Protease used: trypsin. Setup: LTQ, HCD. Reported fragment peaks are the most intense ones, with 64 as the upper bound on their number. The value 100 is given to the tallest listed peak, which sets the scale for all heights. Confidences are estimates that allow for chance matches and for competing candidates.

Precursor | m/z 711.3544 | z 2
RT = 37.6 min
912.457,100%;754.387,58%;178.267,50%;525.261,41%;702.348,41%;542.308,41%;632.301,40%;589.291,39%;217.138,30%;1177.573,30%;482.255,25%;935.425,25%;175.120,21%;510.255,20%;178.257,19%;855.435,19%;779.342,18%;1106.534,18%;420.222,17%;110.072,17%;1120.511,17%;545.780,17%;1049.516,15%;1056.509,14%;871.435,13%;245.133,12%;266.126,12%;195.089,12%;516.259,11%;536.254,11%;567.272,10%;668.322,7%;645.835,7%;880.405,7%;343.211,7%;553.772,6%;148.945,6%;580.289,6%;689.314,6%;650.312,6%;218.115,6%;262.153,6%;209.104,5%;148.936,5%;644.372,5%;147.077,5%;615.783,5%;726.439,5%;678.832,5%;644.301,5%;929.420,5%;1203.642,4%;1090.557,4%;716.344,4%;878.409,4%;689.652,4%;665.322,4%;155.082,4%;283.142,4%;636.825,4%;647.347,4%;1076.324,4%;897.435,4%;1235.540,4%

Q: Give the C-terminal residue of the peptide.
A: Arginine [R].

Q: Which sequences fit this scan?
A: MIAGHGTPDQAPAR
ID confidence: 0.99

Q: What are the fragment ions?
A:
110.072  imm H
175.120  y1
195.089  internal GH
217.138  a2
245.133  b2
266.126  internal AGH
343.211  y3
482.255  a5
510.255  b5
516.259  y10-H2O^2
525.261  y10^2
542.308  y5
553.772  y11^2
567.272  b6
580.289  y12-H2O^2
589.291  y12^2
615.783  b13-NH3^2
636.825  y13-H2O^2
645.835  y13^2
650.312  b7-H2O
668.322  b7
702.348  prec-H2O^2
754.387  y7
855.435  y8
880.405  b9
912.457  y9
1049.516  y10
1106.534  y11
1177.573  y12

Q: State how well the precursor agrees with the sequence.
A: The m/z should be 711.3513 in theory, so the error is +4.3 ppm.

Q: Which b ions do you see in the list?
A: b2, b5, b6, b7 and b9.

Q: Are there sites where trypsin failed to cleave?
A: No site was missed.